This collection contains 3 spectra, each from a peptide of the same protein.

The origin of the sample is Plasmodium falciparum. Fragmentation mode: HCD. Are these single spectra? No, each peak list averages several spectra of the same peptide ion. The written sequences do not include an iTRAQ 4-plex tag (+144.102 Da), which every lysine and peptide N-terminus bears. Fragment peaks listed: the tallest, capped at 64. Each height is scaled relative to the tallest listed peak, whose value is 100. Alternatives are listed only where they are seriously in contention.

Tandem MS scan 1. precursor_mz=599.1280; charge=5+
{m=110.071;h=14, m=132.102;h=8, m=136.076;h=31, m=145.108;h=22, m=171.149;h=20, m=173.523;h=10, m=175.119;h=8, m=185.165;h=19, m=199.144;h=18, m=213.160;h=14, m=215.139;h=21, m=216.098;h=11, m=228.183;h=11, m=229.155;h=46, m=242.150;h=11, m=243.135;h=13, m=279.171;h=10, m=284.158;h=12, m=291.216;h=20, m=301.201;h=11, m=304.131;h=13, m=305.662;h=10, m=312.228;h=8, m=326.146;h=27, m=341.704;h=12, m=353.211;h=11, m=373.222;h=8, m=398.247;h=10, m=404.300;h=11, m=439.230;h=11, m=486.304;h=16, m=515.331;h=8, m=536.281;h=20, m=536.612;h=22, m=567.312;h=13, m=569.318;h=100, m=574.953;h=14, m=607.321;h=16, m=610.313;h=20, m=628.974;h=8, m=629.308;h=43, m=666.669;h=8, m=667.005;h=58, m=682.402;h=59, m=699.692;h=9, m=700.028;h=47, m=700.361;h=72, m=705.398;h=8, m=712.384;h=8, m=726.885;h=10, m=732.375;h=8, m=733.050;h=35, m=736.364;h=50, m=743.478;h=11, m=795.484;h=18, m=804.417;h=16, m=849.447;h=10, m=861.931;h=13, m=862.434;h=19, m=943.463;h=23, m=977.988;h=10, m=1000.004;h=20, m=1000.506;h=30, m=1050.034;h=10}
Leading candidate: VPGGNILVVLYDEEKEQDRGNSK, confident
Annotation: immonium Y = 136.076, whole tag = 145.108, internal VV-CO = 171.149, internal LV-CO = 185.165, internal VV = 199.144, internal LV = 213.160, y1 = 291.216, internal LVV = 312.228, internal PGGN = 326.146, y5++ = 353.211, internal GNIL = 398.247, internal PGGNI = 439.230, y11+++ = 536.612, b5 = 569.318, y12+++ = 574.953, y13+++ = 629.308, y14+++ = 667.005, b6 = 682.402, y15+++ = 700.028, y15+++ iso1 = 700.361, y16+++ = 733.050, b7 = 795.484, y11++ = 804.417, y12++ = 861.931, y12++ iso1 = 862.434, y13++ = 943.463, y14++ = 1000.004, y14++ iso1 = 1000.506

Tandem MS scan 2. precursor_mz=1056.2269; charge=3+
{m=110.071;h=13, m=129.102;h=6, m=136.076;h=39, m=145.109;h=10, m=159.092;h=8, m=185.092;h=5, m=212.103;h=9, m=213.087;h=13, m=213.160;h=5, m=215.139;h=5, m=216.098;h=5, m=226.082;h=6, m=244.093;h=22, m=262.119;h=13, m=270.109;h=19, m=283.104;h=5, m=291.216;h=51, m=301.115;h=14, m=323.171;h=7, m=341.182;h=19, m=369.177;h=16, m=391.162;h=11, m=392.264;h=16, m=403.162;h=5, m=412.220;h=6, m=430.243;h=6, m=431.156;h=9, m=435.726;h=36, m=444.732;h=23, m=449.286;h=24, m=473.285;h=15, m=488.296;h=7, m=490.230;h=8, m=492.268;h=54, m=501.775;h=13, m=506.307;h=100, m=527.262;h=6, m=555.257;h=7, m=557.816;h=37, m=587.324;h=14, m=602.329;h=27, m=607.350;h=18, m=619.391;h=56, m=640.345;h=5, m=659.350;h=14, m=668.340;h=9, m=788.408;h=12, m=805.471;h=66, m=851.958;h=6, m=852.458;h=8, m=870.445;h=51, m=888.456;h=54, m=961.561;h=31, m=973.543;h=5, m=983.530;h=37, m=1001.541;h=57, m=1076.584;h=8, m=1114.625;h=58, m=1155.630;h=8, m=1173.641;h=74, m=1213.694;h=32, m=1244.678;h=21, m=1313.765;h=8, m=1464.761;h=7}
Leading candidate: TINEGQTILVVFNEGYAPDGVWLGGTK, confident
Annotation: immonium Y = 136.076, whole tag = 145.109, immonium W = 159.092, internal PD-CO = 185.092, internal PD = 213.087, internal LV = 213.160, internal TI = 215.139, internal GGT = 216.098, internal NE-H2O = 226.082, internal NE = 244.093, internal FN = 262.119, internal PDG = 270.109, internal NEG-H2O = 283.104, y1 = 291.216, internal NEG = 301.115, internal PDGV = 369.177, internal FNE = 391.162, y2 = 392.264, y3 = 449.286, b3 = 473.285, y4-H2O = 488.296, internal VFNE = 490.230, y4 = 506.307, internal PDGVW = 555.257, y10++ = 587.324, b4 = 602.329, y5 = 619.391, b5 = 659.350, internal PDGVWL = 668.340, y14-H2O++ = 788.408, y6 = 805.471, b7-H2O = 870.445, b7 = 888.456, y8 = 961.561, a8 = 973.543, b8-H2O = 983.530, b8 = 1001.541, y9 = 1076.584, b9 = 1114.625, y10-H2O = 1155.630, y10 = 1173.641, b10 = 1213.694, y11 = 1244.678, y13 = 1464.761

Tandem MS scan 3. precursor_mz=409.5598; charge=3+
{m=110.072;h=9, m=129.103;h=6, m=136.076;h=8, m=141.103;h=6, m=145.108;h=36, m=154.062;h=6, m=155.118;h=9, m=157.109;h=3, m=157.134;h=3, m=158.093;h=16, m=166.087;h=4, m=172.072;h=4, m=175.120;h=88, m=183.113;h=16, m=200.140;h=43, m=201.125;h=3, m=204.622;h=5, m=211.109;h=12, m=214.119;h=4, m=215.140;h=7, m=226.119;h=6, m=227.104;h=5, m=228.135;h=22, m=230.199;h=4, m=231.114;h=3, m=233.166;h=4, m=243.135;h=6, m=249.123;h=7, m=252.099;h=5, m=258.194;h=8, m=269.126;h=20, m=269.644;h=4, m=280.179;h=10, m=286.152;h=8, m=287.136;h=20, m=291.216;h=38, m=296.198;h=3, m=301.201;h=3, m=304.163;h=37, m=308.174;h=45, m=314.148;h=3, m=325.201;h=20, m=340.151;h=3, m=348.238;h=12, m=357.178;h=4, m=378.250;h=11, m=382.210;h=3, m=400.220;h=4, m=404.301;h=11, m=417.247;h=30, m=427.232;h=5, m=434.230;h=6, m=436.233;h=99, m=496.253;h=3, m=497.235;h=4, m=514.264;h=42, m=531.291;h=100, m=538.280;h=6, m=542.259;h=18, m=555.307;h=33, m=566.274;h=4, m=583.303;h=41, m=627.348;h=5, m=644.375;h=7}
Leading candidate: YQFINIER, confident
Annotation: immonium Y = 136.076, whole tag = 145.108, y1-H2O = 157.109, y1-NH3 = 158.093, y1 = 175.120, internal IN-CO = 200.140, internal IE-CO = 215.140, internal IN = 228.135, internal IE = 243.135, a1 = 280.179, y2-H2O = 286.152, y2-NH3 = 287.136, y2 = 304.163, b1 = 308.174, internal NIE = 357.178, y3-NH3 = 400.220, y3 = 417.247, b2 = 436.233, y4-NH3 = 514.264, y4 = 531.291, a3 = 555.307, b3-NH3 = 566.274, b3 = 583.303, y5-NH3 = 627.348, y5 = 644.375

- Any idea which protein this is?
  Profilin (Pfn, Q8I2J4).

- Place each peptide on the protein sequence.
  TINEGQTILVVFNEGYAPDGVWLGGTK (74-100), YQFINIER (101-108), VPGGNILVVLYDEEKEQDRGNSK (134-156).

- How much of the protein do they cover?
  In residues: 58 of 171, or 34%.